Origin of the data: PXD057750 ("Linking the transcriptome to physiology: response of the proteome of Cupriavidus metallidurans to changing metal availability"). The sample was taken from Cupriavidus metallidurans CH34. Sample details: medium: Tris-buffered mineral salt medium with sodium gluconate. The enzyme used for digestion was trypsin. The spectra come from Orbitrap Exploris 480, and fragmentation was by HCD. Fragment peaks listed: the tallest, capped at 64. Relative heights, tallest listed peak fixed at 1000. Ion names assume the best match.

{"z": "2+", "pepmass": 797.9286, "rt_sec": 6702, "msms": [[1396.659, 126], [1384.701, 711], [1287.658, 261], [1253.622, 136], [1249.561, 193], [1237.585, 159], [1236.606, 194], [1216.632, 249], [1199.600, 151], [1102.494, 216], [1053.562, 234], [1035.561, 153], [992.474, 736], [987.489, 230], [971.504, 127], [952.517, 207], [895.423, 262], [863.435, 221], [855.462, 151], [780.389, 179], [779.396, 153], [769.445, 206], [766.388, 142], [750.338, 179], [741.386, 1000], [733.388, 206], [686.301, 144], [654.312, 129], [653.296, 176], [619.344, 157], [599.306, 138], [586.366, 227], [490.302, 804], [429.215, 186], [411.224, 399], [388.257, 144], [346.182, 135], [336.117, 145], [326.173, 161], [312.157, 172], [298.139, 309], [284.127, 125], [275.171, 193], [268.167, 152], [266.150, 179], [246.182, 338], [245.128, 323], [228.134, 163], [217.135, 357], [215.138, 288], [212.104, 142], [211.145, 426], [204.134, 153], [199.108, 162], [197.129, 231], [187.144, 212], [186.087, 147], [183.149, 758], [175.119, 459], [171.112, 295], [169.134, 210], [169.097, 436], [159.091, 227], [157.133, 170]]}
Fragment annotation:
741.386: y13++
490.302: y4+
183.149: a2+
1384.701: y12+
211.145: b2+
246.182: y2+
1287.658: y11+
1216.632: y10+
1053.562: y9+
863.435: b8+
952.517: y8+
429.215: int PPAY
266.150: int PPA
653.296: int PAYTGY
619.344: y5+
1035.561: y9-H2O+
1199.600: y10-NH3+
Best candidate: IPPAYTGYIEPFVK
Reliability: 99%
Modified residues: none; Molecular formula: C79H115N15O20; Theoretical neutral mass: 1593.8443 Da; Mass error: -1.0 ppm; Explained intensity: 38%; Bond coverage: 10 of 13; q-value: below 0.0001